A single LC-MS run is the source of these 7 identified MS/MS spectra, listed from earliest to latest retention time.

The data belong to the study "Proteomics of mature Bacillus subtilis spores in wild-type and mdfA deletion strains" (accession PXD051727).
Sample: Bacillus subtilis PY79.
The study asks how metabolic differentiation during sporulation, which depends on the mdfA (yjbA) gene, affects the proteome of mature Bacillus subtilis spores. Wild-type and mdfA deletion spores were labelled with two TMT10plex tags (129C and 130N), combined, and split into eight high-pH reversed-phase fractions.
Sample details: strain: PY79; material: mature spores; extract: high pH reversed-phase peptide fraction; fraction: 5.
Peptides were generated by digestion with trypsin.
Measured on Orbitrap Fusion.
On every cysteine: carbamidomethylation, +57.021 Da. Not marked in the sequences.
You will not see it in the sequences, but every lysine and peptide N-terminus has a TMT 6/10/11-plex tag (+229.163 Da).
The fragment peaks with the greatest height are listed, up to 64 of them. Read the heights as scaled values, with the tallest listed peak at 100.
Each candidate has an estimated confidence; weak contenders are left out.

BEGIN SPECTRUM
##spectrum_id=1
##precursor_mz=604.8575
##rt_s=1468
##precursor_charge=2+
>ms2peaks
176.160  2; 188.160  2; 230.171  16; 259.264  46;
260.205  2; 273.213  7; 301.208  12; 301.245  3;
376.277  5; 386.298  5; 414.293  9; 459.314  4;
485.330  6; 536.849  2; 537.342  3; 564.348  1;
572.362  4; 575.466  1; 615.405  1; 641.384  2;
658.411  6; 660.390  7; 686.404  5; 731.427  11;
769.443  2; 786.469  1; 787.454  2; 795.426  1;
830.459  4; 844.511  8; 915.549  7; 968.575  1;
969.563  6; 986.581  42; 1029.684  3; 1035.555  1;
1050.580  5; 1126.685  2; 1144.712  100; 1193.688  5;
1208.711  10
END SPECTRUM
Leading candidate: AIASNM[+15.9949]K
Estimated probability: 0.90
Order not fixed by the main ion series: none
Fragment assignments: 376.277 y1, 795.426 y5, 301.208 b1, 414.293 b2, 485.330 b3, 572.362 b4, 686.404 b5, 459.314 y2-64, 660.390 y4-64, 731.427 y5-64, 844.511 y6-64, 769.443 b6-64, 273.213 a1, 386.298 a2, 658.411 a5, 1208.711 precursor, 230.171 tag ion

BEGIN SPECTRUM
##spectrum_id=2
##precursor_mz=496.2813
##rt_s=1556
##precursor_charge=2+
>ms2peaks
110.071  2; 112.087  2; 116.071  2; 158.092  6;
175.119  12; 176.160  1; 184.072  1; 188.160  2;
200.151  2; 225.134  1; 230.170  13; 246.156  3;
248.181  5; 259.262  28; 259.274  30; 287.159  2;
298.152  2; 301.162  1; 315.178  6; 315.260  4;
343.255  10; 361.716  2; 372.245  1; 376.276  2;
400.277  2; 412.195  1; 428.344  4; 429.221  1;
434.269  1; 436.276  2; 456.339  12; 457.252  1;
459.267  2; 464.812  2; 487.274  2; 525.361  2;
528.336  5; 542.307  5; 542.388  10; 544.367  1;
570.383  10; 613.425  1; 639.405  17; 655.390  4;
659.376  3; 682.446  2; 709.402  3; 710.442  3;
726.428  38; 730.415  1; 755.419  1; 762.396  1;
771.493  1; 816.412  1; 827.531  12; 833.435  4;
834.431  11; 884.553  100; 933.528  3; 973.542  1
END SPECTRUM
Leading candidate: GIQMASR
Estimated probability: 0.90
Order not fixed by the main ion series: G1-I2
Fragment assignments: 175.119 y1, 400.277 b2, 528.336 b3, 659.376 b4, 730.415 b5, 158.092 y1-17, 315.178 y3-18, 487.274 precursor-18(2+), 112.087 immonium R-17, 230.170 tag ion

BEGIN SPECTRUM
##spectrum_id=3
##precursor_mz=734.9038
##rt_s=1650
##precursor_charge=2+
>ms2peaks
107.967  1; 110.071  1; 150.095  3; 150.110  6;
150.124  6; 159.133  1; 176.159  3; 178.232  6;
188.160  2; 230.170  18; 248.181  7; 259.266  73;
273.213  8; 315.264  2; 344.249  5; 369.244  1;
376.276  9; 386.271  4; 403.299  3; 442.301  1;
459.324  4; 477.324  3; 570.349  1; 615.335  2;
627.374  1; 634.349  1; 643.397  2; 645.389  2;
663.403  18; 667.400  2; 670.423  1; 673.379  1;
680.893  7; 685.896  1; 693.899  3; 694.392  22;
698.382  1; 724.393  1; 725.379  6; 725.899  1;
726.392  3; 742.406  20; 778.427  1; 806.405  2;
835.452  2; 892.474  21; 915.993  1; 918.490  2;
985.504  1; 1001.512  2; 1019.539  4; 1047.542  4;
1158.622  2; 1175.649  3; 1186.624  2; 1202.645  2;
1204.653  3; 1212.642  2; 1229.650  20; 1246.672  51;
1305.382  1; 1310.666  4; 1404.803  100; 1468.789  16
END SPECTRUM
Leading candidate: RTM[+15.9949]GDWTK
Estimated probability: 0.90
Order not fixed by the main ion series: T2-M3
Fragment assignments: 376.276 y1, 477.324 y2, 663.403 y3, 778.427 y4, 835.452 y5, 386.271 b1, 634.349 b3, 806.405 b5, 645.389 y3-18, 918.490 y6-64, 1019.539 y7-64, 627.374 b4-64, 742.406 b5-64, 459.324 a2, 725.899 precursor-18(2+), 726.392 precursor-17(2+), 1468.789 precursor, 230.170 tag ion

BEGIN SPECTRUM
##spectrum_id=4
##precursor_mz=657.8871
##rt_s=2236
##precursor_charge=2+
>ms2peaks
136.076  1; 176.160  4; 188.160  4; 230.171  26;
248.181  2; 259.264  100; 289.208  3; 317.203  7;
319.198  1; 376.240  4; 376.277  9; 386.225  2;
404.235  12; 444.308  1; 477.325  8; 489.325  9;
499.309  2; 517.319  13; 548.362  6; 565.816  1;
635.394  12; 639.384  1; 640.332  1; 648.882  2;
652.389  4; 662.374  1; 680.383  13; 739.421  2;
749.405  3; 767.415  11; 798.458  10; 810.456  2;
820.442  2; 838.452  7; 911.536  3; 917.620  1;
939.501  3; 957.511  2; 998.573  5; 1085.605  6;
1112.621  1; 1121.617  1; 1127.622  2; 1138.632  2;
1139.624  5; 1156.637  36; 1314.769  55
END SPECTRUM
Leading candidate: SSLYSATK
Estimated probability: 0.99
Order not fixed by the main ion series: none
Fragment assignments: 376.277 y1, 477.325 y2, 548.362 y3, 635.394 y4, 798.458 y5, 911.536 y6, 998.573 y7, 317.203 b1, 404.235 b2, 517.319 b3, 680.383 b4, 767.415 b5, 838.452 b6, 939.501 b7, 386.225 b2-18, 499.309 b3-18, 662.374 b4-18, 749.405 b5-18, 820.442 b6-18, 289.208 a1, 376.240 a2, 489.325 a3, 652.389 a4, 739.421 a5, 810.456 a6, 648.882 precursor-18(2+), 1314.769 precursor, 136.076 immonium Y, 230.171 tag ion

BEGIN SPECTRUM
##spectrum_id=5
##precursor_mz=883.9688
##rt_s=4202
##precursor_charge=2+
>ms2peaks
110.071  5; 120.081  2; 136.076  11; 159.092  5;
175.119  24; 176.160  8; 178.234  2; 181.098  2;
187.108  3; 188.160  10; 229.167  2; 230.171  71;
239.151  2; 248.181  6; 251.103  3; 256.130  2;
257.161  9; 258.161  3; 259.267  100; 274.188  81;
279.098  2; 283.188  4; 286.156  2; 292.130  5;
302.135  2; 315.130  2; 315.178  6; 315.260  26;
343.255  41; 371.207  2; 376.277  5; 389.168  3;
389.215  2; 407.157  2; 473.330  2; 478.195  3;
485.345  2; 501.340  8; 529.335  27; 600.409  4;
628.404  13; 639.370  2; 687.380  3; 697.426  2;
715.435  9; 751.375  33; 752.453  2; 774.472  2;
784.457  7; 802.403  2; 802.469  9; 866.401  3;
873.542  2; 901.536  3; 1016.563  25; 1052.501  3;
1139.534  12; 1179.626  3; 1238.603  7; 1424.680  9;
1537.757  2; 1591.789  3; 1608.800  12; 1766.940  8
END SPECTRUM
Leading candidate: LWVSSVDYQADVR
Estimated probability: 0.99
Order not fixed by the main ion series: Q9-A10
Fragment assignments: 175.119 y1, 274.188 y2, 389.215 y3, 751.375 y6, 866.401 y7, 1052.501 y9, 1139.534 y10, 1238.603 y11, 1424.680 y12, 343.255 b1, 529.335 b2, 628.404 b3, 715.435 b4, 802.469 b5, 901.536 b6, 1016.563 b7, 1179.626 b8, 257.161 y2-17, 371.207 y3-18, 697.426 b4-18, 784.457 b5-18, 315.260 a1, 501.340 a2, 600.409 a3, 774.472 a5, 873.542 a6, 1766.940 precursor, 187.108 internal VS, 251.103 internal DY-28, 258.161 internal WV-28, 279.098 internal DY, 286.156 internal WV, 292.130 internal YQ, 302.135 internal SVD, 315.130 internal QAD, 389.168 internal SSVD, 407.157 internal DYQ, 478.195 internal DYQA, 136.076 immonium Y, 159.092 immonium W, 230.171 tag ion

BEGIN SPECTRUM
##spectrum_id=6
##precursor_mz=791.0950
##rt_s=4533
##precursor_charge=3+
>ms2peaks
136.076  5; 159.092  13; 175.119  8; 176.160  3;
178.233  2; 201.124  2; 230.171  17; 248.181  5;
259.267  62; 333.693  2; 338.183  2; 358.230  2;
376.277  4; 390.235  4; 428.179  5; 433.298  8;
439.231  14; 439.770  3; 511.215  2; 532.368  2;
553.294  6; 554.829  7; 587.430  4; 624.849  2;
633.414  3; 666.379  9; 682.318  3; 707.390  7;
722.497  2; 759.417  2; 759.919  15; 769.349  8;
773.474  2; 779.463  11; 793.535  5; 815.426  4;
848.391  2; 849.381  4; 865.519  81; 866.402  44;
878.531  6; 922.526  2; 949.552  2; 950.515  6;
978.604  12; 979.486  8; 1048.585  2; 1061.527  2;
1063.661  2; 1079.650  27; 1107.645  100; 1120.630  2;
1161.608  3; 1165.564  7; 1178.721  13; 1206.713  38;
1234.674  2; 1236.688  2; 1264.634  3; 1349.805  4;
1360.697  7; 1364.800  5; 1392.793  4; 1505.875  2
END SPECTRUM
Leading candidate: KYDIEVWIPSQDTYR
Estimated probability: 0.99
Order not fixed by the main ion series: Y2-D3, Q11-D12
Fragment assignments: 175.119 y1, 338.183 y2, 439.231 y3, 682.318 y5, 769.349 y6, 866.402 y7, 979.486 y8, 1165.564 y9, 1264.634 y10, 587.430 b1, 865.519 b3, 978.604 b4, 1107.645 b5, 1206.713 b6, 1392.793 b7, 1505.875 b8, 848.391 y7-18, 849.381 y7-17, 722.497 a2, 1079.650 a5, 1178.721 a6, 1364.800 a7, 428.179 internal PSQD, 136.076 immonium Y, 159.092 immonium W, 230.171 tag ion

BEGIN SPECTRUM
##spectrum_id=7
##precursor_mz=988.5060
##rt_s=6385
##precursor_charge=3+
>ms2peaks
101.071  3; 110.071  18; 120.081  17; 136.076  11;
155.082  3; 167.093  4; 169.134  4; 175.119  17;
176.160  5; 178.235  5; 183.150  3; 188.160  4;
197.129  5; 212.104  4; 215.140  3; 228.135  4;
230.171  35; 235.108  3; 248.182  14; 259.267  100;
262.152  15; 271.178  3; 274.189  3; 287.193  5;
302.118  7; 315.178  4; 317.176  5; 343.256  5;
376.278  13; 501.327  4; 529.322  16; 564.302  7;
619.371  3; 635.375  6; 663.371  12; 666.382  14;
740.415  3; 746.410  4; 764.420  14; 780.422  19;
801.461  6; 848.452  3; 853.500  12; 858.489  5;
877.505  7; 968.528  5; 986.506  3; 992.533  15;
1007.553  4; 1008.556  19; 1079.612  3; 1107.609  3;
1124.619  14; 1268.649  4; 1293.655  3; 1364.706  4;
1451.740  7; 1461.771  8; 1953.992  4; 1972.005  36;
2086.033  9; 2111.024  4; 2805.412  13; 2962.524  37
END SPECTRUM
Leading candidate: GYGGVTIDFEQVSAADRDLFTGFLR
Estimated probability: 0.99
Order not fixed by the main ion series: Y2-G4, F9-E10, Q11-R17, F20-L24
Fragment assignments: 175.119 y1, 740.415 y6, 853.500 y7, 968.528 y8, 848.452 y15(2+), 1972.005 y17, 986.506 y17(2+), 287.193 b1, 564.302 b4, 663.371 b5, 764.420 b6, 877.505 b7, 992.533 b8, 1268.649 b10, 2111.024 b18, 271.178 y2-17, 1107.609 y9-17, 1364.706 y12-17, 1451.740 y13-17, 1953.992 y17-18, 746.410 b6-18, 635.375 a5, 101.071 immonium Q, 120.081 immonium F, 136.076 immonium Y, 230.171 tag ion